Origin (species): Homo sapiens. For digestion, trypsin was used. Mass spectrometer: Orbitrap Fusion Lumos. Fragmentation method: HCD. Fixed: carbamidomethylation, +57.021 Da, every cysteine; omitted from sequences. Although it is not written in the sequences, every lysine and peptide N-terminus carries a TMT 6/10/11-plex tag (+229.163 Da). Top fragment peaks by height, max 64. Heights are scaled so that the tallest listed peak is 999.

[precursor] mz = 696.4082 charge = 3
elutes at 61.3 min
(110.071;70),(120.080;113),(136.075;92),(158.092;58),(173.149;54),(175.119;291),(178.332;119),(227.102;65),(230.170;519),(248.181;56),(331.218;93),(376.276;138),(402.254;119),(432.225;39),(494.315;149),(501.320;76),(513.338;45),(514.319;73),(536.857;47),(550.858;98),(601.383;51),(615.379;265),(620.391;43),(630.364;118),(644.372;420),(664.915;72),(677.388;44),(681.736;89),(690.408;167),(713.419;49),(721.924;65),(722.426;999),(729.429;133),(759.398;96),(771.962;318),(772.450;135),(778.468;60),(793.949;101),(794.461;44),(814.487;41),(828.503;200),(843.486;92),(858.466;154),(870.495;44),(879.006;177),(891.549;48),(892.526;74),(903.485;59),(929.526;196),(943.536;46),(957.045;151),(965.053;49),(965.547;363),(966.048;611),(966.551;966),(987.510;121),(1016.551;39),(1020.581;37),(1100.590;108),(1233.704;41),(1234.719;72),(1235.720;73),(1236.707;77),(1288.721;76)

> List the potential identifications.
TAVEKLEVDVIQER
Estimated confidence: 0.99

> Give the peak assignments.
175.119 [y1 +R], 644.372 [y5], 759.398 [y6 +D], 858.466 [y7 +V], 987.510 [y8 +E], 1100.590 [y9 +L], 729.429 [y10²⁺ +K], 793.949 [y11²⁺ +E], 843.486 [y12²⁺ +V], 879.006 [y13²⁺ +A], 331.218 [b1 +T], 402.254 [b2 +A], 501.320 [b3 +V], 630.364 [b4 +E], 494.315 [b5²⁺ +K], 550.858 [b6²⁺ +L], 615.379 [b7²⁺ +E], 664.915 [b8²⁺ +V], 722.426 [b9²⁺ +D], 771.962 [b10²⁺ +V], 828.503 [b11²⁺ +I], 892.526 [b12²⁺ +Q], 957.045 [b13²⁺ +E], 158.092 [y1-NH3], 870.495 [y13-NH3²⁺], 713.419 [b9-H2O²⁺], 690.408 [precursor-H2O³⁺], 230.170 [tag ion]

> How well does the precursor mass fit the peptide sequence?
Since the calculated m/z is 696.4086, the error works out to -0.6 ppm.